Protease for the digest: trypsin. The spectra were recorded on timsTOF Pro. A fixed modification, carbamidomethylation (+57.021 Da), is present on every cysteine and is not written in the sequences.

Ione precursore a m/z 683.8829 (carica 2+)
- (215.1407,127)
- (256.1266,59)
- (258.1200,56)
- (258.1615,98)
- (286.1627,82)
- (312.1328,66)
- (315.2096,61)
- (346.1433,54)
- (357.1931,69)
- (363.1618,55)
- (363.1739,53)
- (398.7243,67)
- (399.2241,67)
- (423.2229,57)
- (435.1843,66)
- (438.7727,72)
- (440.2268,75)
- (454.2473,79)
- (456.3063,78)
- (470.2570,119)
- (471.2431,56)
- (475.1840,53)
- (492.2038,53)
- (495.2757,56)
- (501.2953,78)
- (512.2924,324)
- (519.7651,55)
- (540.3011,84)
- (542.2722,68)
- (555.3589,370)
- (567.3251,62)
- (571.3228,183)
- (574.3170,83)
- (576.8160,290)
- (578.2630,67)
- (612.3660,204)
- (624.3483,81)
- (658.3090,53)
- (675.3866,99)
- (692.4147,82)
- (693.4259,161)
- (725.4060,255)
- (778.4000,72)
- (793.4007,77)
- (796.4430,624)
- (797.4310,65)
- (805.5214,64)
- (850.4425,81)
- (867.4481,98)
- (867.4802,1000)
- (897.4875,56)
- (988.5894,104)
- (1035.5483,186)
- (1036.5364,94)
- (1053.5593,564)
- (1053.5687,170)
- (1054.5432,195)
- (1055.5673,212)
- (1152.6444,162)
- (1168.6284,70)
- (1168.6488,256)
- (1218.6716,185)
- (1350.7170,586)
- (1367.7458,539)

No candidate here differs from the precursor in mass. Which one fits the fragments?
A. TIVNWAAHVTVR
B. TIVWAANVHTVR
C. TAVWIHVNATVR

B.

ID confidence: very high
Ions assigned:
* 512.2924 = y4
* 725.4060 = y6
* 796.4430 = y7
* 398.7243 = y7(2+)
* 867.4802 = y8
* 1053.5593 = y9
* 576.8160 = y10(2+)
* 215.1407 = b2
* 571.3228 = b5
* 850.4425 = y8-NH3
* 1035.5483 = y9-H2O
* 1036.5364 = y9-NH3
* 624.3483 = b6-H2O
* 357.1931 = internal-VWA
* 399.2241 = y7(2+) 13C